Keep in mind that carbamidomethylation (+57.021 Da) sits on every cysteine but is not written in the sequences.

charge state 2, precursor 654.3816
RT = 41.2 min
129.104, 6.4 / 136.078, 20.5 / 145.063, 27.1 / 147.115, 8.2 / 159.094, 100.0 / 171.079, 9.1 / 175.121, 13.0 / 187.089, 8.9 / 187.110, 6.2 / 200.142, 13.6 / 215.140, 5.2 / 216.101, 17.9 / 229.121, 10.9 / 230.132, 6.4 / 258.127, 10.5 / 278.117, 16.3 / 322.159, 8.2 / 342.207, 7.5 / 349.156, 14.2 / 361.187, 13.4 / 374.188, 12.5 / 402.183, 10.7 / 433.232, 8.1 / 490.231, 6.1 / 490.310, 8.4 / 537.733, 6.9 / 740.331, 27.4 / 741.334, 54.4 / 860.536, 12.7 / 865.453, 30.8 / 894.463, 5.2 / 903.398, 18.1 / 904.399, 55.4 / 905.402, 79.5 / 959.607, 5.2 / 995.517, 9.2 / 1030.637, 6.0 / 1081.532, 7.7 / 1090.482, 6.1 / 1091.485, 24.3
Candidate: YNAVLEKPFVK, 90%
Mods: none | Chemical formula: C63H98N14O16 | Mass error: +15.4 ppm | Matched intensity: 14% | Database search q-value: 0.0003 | Measured neutral mass: 1306.749 Da
Fragment assignments: y1-H2O (129.104), Imm-Y (136.078), y1 (147.115), b2 (278.117), b3 (349.156), y4 (490.310), y7 (860.536), y8 (959.607), y9 (1030.637)
Probably co-isolated: SGAWYSYEGER (2+, m/z 652.79): b2 (145.063), y1 (175.121), b3 (216.101), y3 (361.187), b4 (402.183), y4 (490.231), y6 (740.331), y7 (903.398)

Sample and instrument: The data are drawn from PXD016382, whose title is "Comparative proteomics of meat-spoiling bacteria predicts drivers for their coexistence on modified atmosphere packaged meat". Enzyme: trypsin. Spectra were recorded on Q Exactive HF-X using HCD fragmentation.